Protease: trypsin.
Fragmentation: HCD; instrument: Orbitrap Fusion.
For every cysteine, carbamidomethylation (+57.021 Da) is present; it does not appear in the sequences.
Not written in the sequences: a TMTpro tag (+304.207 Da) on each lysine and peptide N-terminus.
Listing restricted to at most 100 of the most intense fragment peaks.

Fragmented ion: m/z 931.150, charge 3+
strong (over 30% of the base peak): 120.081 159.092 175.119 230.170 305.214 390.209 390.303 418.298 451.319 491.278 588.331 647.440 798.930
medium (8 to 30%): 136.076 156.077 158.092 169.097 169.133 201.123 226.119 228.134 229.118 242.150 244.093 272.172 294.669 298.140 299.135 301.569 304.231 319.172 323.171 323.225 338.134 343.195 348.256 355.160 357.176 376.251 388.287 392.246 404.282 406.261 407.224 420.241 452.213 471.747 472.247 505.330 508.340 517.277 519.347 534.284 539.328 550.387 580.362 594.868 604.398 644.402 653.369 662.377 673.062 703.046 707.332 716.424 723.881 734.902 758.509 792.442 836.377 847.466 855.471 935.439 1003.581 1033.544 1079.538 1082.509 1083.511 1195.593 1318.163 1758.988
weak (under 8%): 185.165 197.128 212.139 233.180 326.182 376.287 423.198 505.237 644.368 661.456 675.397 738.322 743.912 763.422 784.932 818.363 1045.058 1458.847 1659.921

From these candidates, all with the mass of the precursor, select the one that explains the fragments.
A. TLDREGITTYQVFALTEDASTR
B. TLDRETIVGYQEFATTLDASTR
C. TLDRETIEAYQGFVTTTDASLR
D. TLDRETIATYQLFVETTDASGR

Option D, TLDRETIATYQLFVETTDASGR.

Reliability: confident, 98%
Marked peaks:
Imm-F: 120.081
Imm-Y: 136.076
y1-NH3: 158.092
y1: 175.119
cleaved tag: 305.214
y3: 319.172
y4: 390.209
b1: 406.261
y5: 505.237
b2: 519.347
b9-H2O++: 644.368
b9++: 653.369
y7: 707.332
b10++: 734.902
b11++: 798.930
y8-H2O: 818.363
y8: 836.377
b12++: 855.471
y9: 935.439
y19++: 1079.538
y10: 1082.509
y10 isotope: 1083.511
y11: 1195.593